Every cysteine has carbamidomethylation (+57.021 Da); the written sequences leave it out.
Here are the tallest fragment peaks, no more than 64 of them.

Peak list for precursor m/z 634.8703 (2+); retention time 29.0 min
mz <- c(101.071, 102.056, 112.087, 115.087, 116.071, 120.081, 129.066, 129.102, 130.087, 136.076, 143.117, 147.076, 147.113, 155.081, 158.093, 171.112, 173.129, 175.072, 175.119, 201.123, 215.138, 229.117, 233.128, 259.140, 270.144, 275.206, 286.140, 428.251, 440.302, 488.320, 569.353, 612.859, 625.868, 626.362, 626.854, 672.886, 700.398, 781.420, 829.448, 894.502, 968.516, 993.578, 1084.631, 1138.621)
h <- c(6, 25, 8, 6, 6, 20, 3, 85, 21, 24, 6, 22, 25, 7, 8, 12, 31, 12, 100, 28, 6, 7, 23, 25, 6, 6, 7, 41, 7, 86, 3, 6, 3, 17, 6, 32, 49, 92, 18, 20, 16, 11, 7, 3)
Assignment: LGIREPDIVTR
Confidence: 99%
Mods: none
Calculated monoisotopic mass: 1267.7248 Da
Matched intensity: 60%
Protein match: cysteine--tRNA ligase (LMXM_12_0250, E9ANV2)
Position in protein: 250-260
Peak labels: E immonium (102.056) | R-17 immonium (112.087) | a2 (143.117) | y1-17 (158.093) | b2 (171.112) | internal-VT-28 (173.129) | y1 (175.119) | internal-VT (201.123) | internal-DI (229.117) | y2-17 (259.140) | b4 (440.302) | y4 (488.320) | precursor-18^2+ (625.868) | precursor-17^2+ (626.362) | y6 (700.398) | b7 (781.420) | y7 (829.448) | b8 (894.502) | y8-17 (968.516) | b9 (993.578) | y10-17 (1138.621)

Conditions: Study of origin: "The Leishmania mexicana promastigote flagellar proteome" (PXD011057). Source organism: Leishmania mexicana MHOM/GT/2001/U1103. Protease for the digest: trypsin. These spectra were measured on Q Exactive.